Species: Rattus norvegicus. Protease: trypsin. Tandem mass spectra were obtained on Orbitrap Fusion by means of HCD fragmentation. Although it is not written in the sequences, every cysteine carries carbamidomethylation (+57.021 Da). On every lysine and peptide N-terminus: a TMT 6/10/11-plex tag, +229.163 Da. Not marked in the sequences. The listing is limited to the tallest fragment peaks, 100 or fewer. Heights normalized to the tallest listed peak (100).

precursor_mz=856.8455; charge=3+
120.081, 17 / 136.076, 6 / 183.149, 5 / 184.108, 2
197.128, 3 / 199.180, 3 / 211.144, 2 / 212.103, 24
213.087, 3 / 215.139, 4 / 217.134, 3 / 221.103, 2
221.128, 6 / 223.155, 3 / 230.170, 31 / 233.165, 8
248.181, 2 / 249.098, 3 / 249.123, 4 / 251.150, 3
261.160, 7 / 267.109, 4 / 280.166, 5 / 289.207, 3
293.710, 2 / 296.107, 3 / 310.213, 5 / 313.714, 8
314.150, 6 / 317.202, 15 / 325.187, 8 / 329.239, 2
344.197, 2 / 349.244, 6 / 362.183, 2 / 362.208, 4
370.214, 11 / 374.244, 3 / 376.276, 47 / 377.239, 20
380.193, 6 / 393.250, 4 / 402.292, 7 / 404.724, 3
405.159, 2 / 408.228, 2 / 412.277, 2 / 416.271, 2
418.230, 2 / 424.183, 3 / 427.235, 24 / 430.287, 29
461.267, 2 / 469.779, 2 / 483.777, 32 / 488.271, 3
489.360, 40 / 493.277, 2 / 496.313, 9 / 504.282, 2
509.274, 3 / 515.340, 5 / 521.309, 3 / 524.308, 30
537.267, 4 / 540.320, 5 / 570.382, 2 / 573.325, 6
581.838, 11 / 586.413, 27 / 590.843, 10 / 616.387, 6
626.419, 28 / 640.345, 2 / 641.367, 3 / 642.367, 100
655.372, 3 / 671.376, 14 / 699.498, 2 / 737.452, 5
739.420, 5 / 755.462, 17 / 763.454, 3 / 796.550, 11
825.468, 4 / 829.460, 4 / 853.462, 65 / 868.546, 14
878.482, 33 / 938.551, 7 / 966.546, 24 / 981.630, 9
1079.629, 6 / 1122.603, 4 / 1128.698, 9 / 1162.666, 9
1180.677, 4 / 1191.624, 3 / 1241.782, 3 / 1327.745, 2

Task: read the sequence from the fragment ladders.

Precursor m/z 856.8455 at 3+ works out to 2567.515 Da neutral mass.

y series, reading in from the C-terminus, initial value water plus a proton (19.018):
y1 376.276: +357.258 = K(+229.16)
y2 489.360: +113.084 = L/I
y3 626.419: +137.059 = H
y4 755.462: +129.043 = E
y5 868.546: +113.084 = L/I
y6 981.630: +113.084 = L/I
y7 1128.698: +147.068 = F
y8 1241.782: +113.084 = L/I
Taking the last y ion from MH+ leaves 1326.74 = residues left unassigned

Reading from the N-terminal end, the b series starts at a proton (1.007):
b1 317.202: +316.195 = S with the terminal +229.16
b2 430.287: +113.085 = L/I
b4 642.367: +212.080 = a gap consistent with D + P
b5 739.420: +97.053 = P
b6 853.462: +114.042 = N
b7 966.546: +113.084 = L/I
b8 1079.629: +113.083 = L/I
b9 1180.677: +101.048 = T
b10 1327.745: +147.068 = F

Together the steps give SL(212.080 Da)PNLLTFLFLLEHLK, with each open stretch written as its mass. Any L could be I.

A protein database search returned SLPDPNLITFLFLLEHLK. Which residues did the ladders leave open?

212.080 = PD (calculated 212.080)
Peptide mass: 2567.513 Da (calculated).

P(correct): 0.99
Ion assignments: {"376.276": "y1", "489.360": "y2", "626.419": "y3", "313.714": "y3++", "755.462": "y4", "868.546": "y5", "981.630": "y6", "1128.698": "y7", "1241.782": "y8", "317.202": "b1", "430.287": "b2", "642.367": "b4", "739.420": "b5", "853.462": "b6", "966.546": "b7", "1079.629": "b8", "1180.677": "b9", "1327.745": "b10", "737.452": "y4-H2O", "412.277": "b2-H2O", "1162.666": "b9-H2O", "289.207": "a1", "402.292": "a2", "825.468": "a6", "938.551": "a7", "183.149": "internal LP-CO", "184.108": "internal PN-CO", "197.128": "internal IT-H2O", "211.144": "internal LP", "212.103": "internal PN", "213.087": "internal PD", "215.139": "internal IT", "221.128": "internal TF-CO", "223.155": "internal HL-CO", "233.165": "internal FL-CO", "249.098": "internal EH-H2O", "249.123": "internal TF", "251.150": "internal HL", "261.160": "internal FL", "267.109": "internal EH", "325.187": "internal PNL", "344.197": "internal ITF-H2O", "362.183": "internal LEH-H2O", "362.208": "internal ITF", "374.244": "internal LFL", "380.193": "internal LEH", "408.228": "internal FLF", "424.183": "internal PDPN", "493.277": "internal LLEH", "509.274": "internal TFLF", "521.309": "internal FLFL", "537.267": "internal PDPNL", "120.081": "immonium F", "230.170": "whole tag"}